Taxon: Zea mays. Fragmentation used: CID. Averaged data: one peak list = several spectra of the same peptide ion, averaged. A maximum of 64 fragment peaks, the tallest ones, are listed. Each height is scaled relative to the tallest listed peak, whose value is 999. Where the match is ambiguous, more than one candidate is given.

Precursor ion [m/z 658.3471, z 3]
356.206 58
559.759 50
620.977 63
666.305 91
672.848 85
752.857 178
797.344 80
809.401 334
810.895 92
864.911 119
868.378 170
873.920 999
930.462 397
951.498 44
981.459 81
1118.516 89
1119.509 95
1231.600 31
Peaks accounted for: 666.305: y6, 797.344: y7 +M, 868.378: y8 +A, 981.459: y9 +I, 1118.516: y10 +H, 559.759: y10^2, 1231.600: y11 +L, 672.848: y12^2 +I, 752.857: y13^2 +C(+57.02), 809.401: y14^2 +L, 873.920: y15^2 +E, 930.462: y16^2 +L, 864.911: y15-18^2, 1119.509: y10 iso1
Plausible peptides:
1) ILELC(+57.02)ILHIAMAEMTSK (almost certain, 99%)
Formula: C86H149N21O25S3; Bond coverage: 11 of 16; Stretches of unproven order: A12-K17